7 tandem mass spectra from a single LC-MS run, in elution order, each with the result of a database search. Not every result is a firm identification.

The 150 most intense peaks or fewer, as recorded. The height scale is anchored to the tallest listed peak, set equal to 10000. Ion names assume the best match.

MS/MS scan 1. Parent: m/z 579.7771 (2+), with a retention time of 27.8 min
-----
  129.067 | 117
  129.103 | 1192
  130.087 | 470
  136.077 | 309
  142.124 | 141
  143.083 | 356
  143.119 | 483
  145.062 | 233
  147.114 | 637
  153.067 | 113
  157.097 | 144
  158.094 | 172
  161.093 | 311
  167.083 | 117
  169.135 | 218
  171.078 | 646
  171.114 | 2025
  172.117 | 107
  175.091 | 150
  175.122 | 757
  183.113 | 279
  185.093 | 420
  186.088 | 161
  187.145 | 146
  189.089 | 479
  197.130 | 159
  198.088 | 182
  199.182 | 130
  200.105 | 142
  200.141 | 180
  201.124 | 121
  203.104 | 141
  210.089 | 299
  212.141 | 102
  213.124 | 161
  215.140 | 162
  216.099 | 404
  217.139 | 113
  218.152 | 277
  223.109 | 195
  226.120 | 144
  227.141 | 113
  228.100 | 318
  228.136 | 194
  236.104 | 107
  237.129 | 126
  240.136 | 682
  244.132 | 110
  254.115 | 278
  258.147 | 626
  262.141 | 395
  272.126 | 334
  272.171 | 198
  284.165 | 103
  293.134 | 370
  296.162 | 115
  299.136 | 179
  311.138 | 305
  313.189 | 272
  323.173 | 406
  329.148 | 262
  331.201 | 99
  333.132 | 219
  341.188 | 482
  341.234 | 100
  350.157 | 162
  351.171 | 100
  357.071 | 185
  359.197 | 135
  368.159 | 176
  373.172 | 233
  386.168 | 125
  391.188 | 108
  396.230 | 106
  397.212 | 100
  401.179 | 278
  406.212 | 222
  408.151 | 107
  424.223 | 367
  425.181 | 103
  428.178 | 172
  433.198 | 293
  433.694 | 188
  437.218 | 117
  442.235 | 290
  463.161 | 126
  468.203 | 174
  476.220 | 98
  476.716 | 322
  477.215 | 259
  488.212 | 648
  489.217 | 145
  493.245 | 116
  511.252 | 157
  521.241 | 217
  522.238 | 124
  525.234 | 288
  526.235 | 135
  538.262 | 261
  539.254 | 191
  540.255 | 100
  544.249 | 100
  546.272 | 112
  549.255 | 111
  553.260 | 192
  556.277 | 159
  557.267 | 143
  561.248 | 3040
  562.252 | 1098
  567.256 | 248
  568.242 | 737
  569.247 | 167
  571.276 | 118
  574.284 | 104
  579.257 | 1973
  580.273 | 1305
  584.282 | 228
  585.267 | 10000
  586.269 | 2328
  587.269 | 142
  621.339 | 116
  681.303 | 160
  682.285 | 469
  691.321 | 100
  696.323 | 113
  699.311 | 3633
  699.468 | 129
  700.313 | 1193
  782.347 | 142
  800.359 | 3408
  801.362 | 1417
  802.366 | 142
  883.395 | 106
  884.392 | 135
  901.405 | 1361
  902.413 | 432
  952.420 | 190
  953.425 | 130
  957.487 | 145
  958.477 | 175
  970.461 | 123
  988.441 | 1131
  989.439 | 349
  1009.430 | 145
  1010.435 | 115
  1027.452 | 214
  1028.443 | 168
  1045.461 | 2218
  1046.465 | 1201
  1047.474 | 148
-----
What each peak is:
175.122 → y1 +R
401.179 → y3 +N[Ammonia-loss]E
488.212 → y4 +S
585.267 → y5 +P
293.134 → y5²⁺
699.311 → y6 +N
350.157 → y6²⁺
800.359 → y7 +T
901.405 → y8 +T
988.441 → y9 +S
1045.461 → y10 +G
171.114 → b2 +LG
258.147 → b3 +S
359.197 → b4 +T
574.284 → b6 +TN
158.094 → y1-NH3
567.256 → y5-H2O
568.242 → y5-NH3
681.303 → y6-H2O
682.285 → y6-NH3
782.347 → y7-H2O
883.395 → y8-H2O
1027.452 → y10-H2O
240.136 → b3-H2O
341.188 → b4-H2O
442.235 → b5-H2O
556.277 → b6-H2O
143.119 → a2
331.201 → a4
145.062 → int(GS)
157.097 → int(PS-CO)
161.093 → int(ST-CO)
167.083 → int(PS-H2O)
171.078 → int(ST-H2O)
185.093 → int(PS)
189.089 → int(ST)
198.088 → int(TN-H2O)
203.104 → int(TT)
216.099 → int(TN)
299.136 → int(NPS)
172.117 → b2+i
489.217 → y4+i
569.247 → y5-NH3+i
586.269 → y5+i
587.269 → y5+2i
700.313 → y6+i
801.362 → y7+i
802.366 → y7+2i
902.413 → y8+i
989.439 → y9+i
1046.465 → y10+i
1047.474 → y10+2i
Best match: LGSTTNPSN[Ammonia-loss]ER (fair, 70%)

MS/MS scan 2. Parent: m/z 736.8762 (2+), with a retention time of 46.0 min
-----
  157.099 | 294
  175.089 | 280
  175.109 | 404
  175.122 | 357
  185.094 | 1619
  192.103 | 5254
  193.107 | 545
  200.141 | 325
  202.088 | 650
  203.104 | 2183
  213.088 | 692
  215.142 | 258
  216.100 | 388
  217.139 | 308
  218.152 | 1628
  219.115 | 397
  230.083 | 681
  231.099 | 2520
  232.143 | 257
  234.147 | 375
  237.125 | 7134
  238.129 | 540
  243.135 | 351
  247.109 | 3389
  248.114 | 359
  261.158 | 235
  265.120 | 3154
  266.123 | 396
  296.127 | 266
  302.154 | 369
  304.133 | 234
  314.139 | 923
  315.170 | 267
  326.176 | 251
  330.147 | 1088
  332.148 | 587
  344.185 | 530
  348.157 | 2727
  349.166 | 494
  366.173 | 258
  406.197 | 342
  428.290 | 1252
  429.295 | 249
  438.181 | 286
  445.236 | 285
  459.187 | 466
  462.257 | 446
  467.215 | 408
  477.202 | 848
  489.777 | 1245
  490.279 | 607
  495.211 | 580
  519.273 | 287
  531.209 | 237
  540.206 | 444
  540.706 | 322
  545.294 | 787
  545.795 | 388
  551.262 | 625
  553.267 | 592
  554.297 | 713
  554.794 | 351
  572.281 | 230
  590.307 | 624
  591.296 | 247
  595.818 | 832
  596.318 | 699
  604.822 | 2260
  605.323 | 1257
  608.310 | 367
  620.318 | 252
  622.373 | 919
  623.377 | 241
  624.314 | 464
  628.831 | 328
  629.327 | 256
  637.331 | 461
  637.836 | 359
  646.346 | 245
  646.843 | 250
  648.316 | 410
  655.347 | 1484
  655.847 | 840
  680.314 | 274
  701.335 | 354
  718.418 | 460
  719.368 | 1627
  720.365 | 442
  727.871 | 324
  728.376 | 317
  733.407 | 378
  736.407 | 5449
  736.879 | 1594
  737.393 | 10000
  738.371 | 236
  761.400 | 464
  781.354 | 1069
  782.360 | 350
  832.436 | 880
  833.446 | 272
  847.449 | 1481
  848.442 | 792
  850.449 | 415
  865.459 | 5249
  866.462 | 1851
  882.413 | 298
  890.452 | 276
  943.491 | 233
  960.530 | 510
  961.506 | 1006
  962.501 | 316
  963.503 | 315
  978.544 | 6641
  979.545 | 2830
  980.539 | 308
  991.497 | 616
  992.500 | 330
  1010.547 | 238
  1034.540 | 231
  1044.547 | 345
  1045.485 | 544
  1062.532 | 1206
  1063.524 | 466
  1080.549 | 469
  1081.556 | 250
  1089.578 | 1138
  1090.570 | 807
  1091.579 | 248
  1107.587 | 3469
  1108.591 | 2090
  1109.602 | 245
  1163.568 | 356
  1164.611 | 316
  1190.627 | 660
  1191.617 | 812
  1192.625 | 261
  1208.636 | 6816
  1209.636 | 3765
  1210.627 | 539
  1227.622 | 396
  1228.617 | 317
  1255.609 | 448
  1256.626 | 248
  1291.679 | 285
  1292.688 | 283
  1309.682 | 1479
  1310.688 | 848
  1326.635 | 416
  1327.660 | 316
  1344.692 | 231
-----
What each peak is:
218.152 → y2 +AK
428.290 → y4 +PL
622.373 → y5 +H[Carbamidomethyl]
865.459 → y7 +EN
978.544 → y8 +L
489.777 → y8²⁺
1107.587 → y9 +E
554.297 → y9²⁺
1208.636 → y10 +T
604.822 → y10²⁺
1309.682 → y11 +T
655.347 → y11²⁺
265.120 → b2 +YT
366.173 → b3 +T
495.211 → b4 +E
1255.609 → b10
1326.635 → b11 +A
200.141 → y2-H2O
847.449 → y7-H2O
960.530 → y8-H2O
1089.578 → y9-H2O
545.294 → y9-H2O²⁺
1190.627 → y10-H2O
1191.617 → y10-NH3
595.818 → y10-H2O²⁺
1291.679 → y11-H2O
646.346 → y11-H2O²⁺
247.109 → b2-H2O
348.157 → b3-H2O
477.202 → b4-H2O
237.125 → a2
467.215 → a4
727.871 → precursor-H2O²⁺
736.879 → precursor²⁺
175.109 → int(TT-CO)
185.094 → int(TT-H2O)
203.104 → int(TT)
213.088 → int(TE-H2O)
215.142 → int(EL-CO)
231.099 → int(TE)
243.135 → int(EL)
314.139 → int(TTE-H2O)
326.176 → int(TEL-H2O)
332.148 → int(TTE)
344.185 → int(TEL)
445.236 → int(TTEL)
519.273 → int(NH[Carbamidomethyl]PL)
551.262 → int(LENH[Carbamidomethyl])
238.129 → a2+i
248.114 → b2-H2O+i
266.123 → b2+i
429.295 → y4+i
490.279 → y8²⁺+i
545.795 → y9-H2O²⁺+i
554.794 → y9²⁺+i
596.318 → y10-H2O²⁺+i
605.323 → y10²⁺+i
623.377 → y5+i
646.843 → y11-H2O²⁺+i
655.847 → y11²⁺+i
728.376 → precursor-H2O²⁺+i
866.462 → y7+i
979.545 → y8+i
1108.591 → y9+i
1109.602 → y9+2i
1192.625 → y10-NH3+i
1209.636 → y10+i
1292.688 → y11-H2O+i
1310.688 → y11+i
Best match: YTTELENH[Carbamidomethyl]PLAK (fair, 75%)

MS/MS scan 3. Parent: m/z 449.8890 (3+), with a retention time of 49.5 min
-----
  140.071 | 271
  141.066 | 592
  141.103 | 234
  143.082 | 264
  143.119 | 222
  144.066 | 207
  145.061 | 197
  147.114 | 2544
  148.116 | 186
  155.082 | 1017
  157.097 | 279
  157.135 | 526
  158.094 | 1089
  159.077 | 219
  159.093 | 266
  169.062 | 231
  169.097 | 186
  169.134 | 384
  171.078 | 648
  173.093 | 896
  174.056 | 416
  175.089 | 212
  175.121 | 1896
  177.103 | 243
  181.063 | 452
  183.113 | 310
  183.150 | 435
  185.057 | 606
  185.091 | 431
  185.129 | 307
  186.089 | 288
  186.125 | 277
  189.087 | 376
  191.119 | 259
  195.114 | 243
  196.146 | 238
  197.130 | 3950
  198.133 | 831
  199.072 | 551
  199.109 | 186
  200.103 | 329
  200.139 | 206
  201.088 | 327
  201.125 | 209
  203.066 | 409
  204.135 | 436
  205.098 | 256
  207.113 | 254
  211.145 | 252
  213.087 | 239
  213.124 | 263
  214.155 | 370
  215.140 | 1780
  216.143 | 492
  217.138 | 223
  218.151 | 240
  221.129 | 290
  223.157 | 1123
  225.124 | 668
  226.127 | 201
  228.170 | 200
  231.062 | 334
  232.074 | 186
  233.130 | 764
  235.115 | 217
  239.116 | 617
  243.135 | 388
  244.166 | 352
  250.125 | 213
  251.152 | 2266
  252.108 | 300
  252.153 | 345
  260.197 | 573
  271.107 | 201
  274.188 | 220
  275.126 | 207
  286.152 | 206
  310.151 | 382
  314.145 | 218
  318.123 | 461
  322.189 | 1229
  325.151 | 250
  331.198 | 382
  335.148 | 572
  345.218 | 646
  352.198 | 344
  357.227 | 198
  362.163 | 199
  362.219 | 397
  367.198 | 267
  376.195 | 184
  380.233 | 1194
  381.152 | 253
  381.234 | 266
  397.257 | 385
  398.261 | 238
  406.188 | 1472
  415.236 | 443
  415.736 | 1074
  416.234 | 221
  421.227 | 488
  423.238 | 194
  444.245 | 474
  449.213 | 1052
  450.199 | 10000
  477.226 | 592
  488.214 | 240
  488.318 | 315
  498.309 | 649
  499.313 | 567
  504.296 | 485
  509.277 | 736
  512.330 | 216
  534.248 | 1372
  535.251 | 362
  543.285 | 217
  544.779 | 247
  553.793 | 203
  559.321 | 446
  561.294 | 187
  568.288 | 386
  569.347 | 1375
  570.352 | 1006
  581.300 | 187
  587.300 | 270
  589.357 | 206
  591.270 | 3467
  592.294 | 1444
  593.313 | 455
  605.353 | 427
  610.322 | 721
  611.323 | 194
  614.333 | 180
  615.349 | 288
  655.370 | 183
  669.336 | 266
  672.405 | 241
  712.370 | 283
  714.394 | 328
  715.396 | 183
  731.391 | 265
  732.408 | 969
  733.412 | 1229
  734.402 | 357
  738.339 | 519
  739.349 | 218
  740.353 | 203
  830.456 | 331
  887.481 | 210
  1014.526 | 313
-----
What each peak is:
175.121 → y1 +R
335.148 → y2 +C[Carbamidomethyl]
406.188 → y3 +A
477.226 → y4 +A
239.116 → y4²⁺
534.248 → y5 +G
591.270 → y6 +G
738.339 → y7 +F
380.233 → b3 +H[Oxidation]LI
509.277 → b4 +E
610.322 → b5 +T
158.094 → y1-NH3
318.123 → y2-NH3
362.219 → b3-H2O
186.089 → int(GGA)
200.103 → int(GAA)
381.234 → b3+i
535.251 → y5+i
611.323 → b5+i
739.349 → y7+i
740.353 → y7+2i
Best match: H[Oxidation]LIETFGGAAC[Carbamidomethyl]R (speculative, 35%)

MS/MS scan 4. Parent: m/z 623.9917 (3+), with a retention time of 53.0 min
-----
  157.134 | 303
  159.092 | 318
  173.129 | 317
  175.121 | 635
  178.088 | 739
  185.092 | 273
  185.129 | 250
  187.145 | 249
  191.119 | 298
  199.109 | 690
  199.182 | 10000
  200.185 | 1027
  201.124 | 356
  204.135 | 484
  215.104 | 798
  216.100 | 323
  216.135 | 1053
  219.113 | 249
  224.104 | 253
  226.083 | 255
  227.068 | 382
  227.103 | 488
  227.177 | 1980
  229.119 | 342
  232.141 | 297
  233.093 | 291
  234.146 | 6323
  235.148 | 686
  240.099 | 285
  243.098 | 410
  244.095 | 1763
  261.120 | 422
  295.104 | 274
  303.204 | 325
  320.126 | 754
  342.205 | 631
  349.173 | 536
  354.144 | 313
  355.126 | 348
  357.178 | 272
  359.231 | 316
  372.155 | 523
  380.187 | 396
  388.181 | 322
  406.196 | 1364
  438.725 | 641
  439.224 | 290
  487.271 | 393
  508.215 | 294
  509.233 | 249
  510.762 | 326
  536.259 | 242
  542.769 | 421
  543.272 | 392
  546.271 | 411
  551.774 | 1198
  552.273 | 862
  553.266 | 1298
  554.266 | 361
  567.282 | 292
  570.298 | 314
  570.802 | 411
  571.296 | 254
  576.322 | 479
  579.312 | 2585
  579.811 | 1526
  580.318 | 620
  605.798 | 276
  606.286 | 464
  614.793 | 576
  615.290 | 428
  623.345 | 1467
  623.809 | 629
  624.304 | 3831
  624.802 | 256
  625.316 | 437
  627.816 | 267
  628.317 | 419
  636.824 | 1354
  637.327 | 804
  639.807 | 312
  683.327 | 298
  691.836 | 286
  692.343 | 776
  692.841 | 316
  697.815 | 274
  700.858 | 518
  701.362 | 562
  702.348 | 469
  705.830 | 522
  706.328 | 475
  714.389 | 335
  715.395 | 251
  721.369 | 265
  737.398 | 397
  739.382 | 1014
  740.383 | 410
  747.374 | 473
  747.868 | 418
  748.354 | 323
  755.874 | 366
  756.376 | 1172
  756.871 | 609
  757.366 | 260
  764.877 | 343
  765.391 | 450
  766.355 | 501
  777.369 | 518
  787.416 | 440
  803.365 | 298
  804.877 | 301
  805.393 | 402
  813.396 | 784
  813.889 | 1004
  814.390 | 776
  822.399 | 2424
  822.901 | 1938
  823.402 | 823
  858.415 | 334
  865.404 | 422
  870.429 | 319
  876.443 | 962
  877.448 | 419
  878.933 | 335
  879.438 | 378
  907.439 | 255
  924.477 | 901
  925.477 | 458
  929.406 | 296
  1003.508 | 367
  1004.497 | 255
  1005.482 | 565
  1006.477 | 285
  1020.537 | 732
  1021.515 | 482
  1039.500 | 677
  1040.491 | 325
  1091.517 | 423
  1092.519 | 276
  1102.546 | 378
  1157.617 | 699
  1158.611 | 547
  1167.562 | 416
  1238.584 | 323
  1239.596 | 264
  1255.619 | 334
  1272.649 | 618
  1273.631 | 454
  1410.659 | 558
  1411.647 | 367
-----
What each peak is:
234.146 → y2 +SK
349.173 → y3 +D
406.196 → y4 +G
553.266 → y5 +F
737.398 → y7 +IA
1272.649 → y11
636.824 → y11²⁺
700.858 → y12²⁺ +Q
764.877 → y13²⁺ +Q
822.399 → y14²⁺ +D
878.933 → y15²⁺ +I
227.177 → b2 +LI
342.205 → b3 +D
567.282 → b9²⁺
216.135 → y2-H2O
388.181 → y4-H2O
606.286 → y6-H2O
1003.508 → y9-H2O
1004.497 → y9-NH3
570.802 → y10-H2O²⁺
1255.619 → y11-NH3
627.816 → y11-H2O²⁺
628.317 → y11-NH3²⁺
691.836 → y12-H2O²⁺
692.343 → y12-NH3²⁺
755.874 → y13-H2O²⁺
756.376 → y13-NH3²⁺
813.396 → y14-H2O²⁺
813.889 → y14-NH3²⁺
870.429 → y15-NH3²⁺
199.182 → a2
157.134 → int(IA-CO)
185.129 → int(IA)
191.119 → int(AF-CO)
201.124 → int(ID-CO)
216.100 → int(DQ-CO)
219.113 → int(AF)
229.119 → int(ID)
244.095 → int(DQ)
320.126 → int(FGD)
357.178 → int(IDQ)
372.155 → int(DQQ)
536.259 → int(NHNK[Acetyl])
200.185 → a2+i
235.148 → y2+i
554.266 → y5+i
637.327 → y11²⁺+i
692.841 → y12-NH3²⁺+i
701.362 → y12²⁺+i
756.871 → y13-NH3²⁺+i
814.390 → y14-NH3²⁺+i
822.901 → y14²⁺+i
823.402 → y14²⁺+2i
879.438 → y15²⁺+i
Best match: LIDQQNHNK[Acetyl]IAFGDSK (fair, 75%)

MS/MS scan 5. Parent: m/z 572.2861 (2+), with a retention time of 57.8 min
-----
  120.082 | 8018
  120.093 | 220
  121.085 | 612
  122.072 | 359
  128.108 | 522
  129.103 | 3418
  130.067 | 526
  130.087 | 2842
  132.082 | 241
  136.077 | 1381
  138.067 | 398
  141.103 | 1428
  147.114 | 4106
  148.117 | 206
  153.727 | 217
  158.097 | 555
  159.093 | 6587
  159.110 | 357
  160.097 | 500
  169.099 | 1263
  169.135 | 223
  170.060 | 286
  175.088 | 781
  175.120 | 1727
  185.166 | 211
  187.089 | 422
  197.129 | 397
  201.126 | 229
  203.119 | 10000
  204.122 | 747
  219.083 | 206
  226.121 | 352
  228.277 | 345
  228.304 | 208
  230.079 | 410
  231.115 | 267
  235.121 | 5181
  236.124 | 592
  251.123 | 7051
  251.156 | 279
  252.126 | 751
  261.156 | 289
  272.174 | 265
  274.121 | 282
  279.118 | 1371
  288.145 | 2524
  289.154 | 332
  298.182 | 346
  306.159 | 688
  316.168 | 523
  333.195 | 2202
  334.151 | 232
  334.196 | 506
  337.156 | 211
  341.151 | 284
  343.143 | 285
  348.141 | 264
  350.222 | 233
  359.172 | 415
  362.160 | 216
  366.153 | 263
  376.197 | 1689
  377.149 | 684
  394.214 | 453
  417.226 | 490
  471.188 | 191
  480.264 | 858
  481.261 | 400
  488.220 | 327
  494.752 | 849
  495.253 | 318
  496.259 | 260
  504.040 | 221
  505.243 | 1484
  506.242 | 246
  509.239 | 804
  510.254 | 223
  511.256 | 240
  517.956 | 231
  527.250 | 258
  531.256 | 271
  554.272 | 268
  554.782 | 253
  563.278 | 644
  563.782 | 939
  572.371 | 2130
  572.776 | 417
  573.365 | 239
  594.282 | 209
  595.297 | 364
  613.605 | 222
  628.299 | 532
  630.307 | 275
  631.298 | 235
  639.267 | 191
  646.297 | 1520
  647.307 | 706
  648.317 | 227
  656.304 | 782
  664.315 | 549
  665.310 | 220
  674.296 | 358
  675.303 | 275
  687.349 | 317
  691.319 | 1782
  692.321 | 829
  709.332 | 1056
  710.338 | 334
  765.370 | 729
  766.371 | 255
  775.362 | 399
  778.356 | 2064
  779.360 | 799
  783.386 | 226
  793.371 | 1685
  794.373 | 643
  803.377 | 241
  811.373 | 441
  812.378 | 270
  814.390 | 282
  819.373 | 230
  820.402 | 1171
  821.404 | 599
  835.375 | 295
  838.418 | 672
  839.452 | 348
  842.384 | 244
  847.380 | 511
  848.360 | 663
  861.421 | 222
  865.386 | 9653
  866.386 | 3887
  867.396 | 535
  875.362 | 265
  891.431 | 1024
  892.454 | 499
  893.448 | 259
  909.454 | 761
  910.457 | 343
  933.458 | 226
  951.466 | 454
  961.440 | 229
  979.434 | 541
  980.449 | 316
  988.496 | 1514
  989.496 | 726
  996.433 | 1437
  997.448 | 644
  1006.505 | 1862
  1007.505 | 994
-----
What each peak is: none
Best match: none found

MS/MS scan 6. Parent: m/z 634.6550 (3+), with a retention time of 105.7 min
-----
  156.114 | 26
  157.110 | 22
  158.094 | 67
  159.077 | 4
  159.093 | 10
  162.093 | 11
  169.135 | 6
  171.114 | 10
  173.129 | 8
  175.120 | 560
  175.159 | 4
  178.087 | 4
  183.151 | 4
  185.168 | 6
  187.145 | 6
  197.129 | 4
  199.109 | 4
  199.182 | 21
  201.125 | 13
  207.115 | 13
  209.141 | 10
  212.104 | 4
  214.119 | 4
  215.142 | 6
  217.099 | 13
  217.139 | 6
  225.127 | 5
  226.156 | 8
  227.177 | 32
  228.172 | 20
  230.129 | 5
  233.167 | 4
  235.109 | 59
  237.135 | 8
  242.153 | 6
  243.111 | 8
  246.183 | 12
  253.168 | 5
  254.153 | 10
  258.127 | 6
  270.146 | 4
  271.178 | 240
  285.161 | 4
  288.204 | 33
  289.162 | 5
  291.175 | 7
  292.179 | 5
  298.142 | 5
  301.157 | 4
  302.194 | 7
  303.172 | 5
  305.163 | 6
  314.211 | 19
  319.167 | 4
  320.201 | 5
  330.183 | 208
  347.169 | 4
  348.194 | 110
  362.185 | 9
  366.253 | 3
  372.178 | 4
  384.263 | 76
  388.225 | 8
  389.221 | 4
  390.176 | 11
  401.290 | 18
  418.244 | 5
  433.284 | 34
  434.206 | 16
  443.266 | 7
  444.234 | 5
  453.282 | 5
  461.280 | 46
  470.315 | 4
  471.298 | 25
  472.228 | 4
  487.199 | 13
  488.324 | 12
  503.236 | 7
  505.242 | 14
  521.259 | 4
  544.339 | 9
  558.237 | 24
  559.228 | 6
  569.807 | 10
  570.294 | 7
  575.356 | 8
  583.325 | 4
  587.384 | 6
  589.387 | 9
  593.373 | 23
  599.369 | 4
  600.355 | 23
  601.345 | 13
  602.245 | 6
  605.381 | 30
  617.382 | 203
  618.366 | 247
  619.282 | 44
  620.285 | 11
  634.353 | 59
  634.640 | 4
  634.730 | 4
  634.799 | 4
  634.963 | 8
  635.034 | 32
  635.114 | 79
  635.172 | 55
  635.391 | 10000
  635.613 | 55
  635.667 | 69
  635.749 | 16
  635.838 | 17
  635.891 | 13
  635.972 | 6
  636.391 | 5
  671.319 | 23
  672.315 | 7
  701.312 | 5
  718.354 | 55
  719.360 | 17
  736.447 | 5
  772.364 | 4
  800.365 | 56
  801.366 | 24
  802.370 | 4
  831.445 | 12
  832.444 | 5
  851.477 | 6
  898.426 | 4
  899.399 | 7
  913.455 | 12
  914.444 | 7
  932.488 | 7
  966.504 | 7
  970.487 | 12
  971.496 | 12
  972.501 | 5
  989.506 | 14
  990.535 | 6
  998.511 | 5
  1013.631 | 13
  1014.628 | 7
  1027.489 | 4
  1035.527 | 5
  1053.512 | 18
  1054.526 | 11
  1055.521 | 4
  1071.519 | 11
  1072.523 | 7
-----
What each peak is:
175.120 → y1 +R
347.169 → y3 +GD
434.206 → y4 +S
505.242 → y5 +A
619.282 → y6 +N
718.354 → y7 +V
831.445 → y8 +I
932.488 → y9 +T
989.506 → y10 +G
390.176 → b3 +QFN
800.365 → b7
913.455 → b8 +L
970.487 → b9 +G
1071.519 → b10 +T
157.110 → y1-H2O
158.094 → y1-NH3
971.496 → y10-H2O
258.127 → b2-H2O
487.199 → b4-H2O
558.237 → b5-H2O
559.228 → b5-NH3
671.319 → b6-H2O
1053.512 → b10-H2O
362.185 → a3
772.364 → a7
285.161 → int(VNA)
314.211 → int(TIV)
620.285 → y6+i
719.360 → y7+i
801.366 → b7+i
802.370 → b7+2i
832.444 → y8+i
972.501 → y10-H2O+i
1072.523 → b10+i
Best match: QFNDALE[Dehydrated]LGTIVNASGDR (tentative, 55%) or QFND[Dehydrated]ALELGTIVNASGDR (speculative, 25%)

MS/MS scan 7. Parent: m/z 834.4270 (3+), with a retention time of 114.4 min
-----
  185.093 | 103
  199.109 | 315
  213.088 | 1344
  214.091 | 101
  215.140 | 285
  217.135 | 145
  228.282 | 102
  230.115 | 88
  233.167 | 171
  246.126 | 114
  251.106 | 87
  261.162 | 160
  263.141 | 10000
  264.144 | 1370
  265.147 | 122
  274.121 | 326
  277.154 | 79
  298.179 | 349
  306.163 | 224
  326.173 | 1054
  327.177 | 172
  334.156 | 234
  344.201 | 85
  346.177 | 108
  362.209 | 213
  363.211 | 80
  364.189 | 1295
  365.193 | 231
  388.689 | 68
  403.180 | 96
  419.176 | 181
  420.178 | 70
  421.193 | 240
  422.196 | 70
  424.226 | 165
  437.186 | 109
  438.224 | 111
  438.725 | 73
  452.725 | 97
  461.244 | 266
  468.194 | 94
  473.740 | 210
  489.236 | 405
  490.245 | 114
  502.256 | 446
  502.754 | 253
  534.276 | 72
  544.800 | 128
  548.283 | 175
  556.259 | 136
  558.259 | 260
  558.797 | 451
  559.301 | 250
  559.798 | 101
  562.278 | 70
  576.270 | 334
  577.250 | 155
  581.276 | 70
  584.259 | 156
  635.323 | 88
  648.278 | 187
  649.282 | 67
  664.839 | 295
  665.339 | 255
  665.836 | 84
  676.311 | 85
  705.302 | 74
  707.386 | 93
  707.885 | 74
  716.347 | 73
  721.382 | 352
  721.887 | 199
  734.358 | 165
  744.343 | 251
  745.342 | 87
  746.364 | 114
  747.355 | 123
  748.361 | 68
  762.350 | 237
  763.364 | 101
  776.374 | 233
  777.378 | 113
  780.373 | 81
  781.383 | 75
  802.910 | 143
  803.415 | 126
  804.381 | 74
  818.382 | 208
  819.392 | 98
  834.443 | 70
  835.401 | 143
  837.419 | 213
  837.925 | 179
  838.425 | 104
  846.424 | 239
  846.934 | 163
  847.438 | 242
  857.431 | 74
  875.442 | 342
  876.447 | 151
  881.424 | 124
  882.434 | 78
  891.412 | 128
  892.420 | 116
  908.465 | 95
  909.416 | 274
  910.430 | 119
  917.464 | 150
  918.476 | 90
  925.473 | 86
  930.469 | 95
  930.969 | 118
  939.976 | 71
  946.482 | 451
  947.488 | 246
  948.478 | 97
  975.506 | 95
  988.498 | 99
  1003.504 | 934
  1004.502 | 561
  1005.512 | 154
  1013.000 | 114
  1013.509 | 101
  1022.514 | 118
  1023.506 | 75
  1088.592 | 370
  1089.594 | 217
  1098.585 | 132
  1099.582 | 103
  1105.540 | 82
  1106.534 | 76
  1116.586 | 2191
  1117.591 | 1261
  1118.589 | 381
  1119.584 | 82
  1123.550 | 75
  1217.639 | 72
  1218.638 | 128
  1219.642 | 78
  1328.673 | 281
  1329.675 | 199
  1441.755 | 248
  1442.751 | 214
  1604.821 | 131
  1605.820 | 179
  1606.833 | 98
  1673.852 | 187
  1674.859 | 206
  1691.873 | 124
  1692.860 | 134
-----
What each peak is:
263.141 → y2 +PF
364.189 → y3 +T
776.374 → b8
388.689 → b8²⁺
875.442 → b9 +V
438.224 → b9²⁺
946.482 → b10 +A
473.740 → b10²⁺
1003.504 → b11 +G
502.256 → b11²⁺
1116.586 → b12 +L
558.797 → b12²⁺
1328.673 → b14 +PD
664.839 → b14²⁺
1441.755 → b15 +I
721.382 → b15²⁺
1604.821 → b16 +Y
802.910 → b16²⁺
846.424 → b17²⁺ +S
1013.000 → b19²⁺ +WF
346.177 → y3-H2O
857.431 → b9-H2O
1098.585 → b12-H2O
1673.852 → b17-H2O
837.419 → b17-H2O²⁺
930.469 → b18-H2O²⁺
975.506 → a11
1088.592 → a12
185.093 → int(PD-CO)
199.109 → int(TP)
213.088 → int(PD)
215.140 → int(IT)
233.167 → int(FI-CO)
246.126 → int(SW-CO)
251.106 → int(YS)
261.162 → int(FI)
274.121 → int(SW)
277.154 → int(IY)
306.163 → int(WF-CO)
326.173 → int(LPD)
334.156 → int(WF)
344.201 → int(FIT-H2O)
362.209 → int(FIT)
365.193 → int(AVGH)
403.180 → int(SWF-H2O)
419.176 → int(YSW-H2O)
421.193 → int(SWF)
437.186 → int(YSW)
489.236 → int(PDIY)
534.276 → int(SWFI)
576.270 → int(PDIYS)
584.259 → int(YSWF)
762.350 → int(PDIYSW)
214.091 → int(PD)+i
264.144 → y2+i
265.147 → y2+2i
327.177 → int(LPD)+i
363.211 → int(FIT)+i
420.178 → int(YSW-H2O)+i
422.196 → int(SWF)+i
438.725 → b9²⁺+i
502.754 → b11²⁺+i
559.301 → b12²⁺+i
559.798 → b12²⁺+2i
665.339 → b14²⁺+i
665.836 → b14²⁺+2i
721.887 → b15²⁺+i
777.378 → b8+i
803.415 → b16²⁺+i
837.925 → b17-H2O²⁺+i
838.425 → b17-H2O²⁺+2i
876.447 → b9+i
930.969 → b18-H2O²⁺+i
947.488 → b10+i
1004.502 → b11+i
1005.512 → b11+2i
1013.509 → b19²⁺+i
1089.594 → a12+i
1099.582 → b12-H2O+i
1117.591 → b12+i
1118.589 → b12+2i
1119.584 → b12+3i
1329.675 → b14+i
1442.751 → b15+i
1605.820 → b16+i
1606.833 → b16+2i
1674.859 → b17-H2O+i
Best match: KAVGHD[Dehydrated]GEVAGLPDIYSWFITPF (tentative, 60%) or KAVGHDGE[Dehydrated]VAGLPDIYSWFITPF (speculative, 25%)

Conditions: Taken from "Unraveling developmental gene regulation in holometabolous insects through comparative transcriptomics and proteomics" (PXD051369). This sample is of Bombyx mori origin. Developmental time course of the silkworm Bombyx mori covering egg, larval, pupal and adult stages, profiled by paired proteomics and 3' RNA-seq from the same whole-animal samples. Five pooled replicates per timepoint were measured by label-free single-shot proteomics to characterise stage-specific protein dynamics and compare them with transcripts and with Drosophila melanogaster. Cryo-milled whole animals lysed in LDS/DTT, short NuPAGE gel run, in-gel trypsin digestion, C18 StageTips; 50 cm C18 nanoLC, Orbitrap Exploris 480, positive mode, top-20 DDA; MaxQuant LFQ. Conditions of this sample: material: whole animal; time: egg, freshly laid (white); stage: egg. Cleavage enzyme: trypsin. Acquisition: HCD on Orbitrap Exploris 480.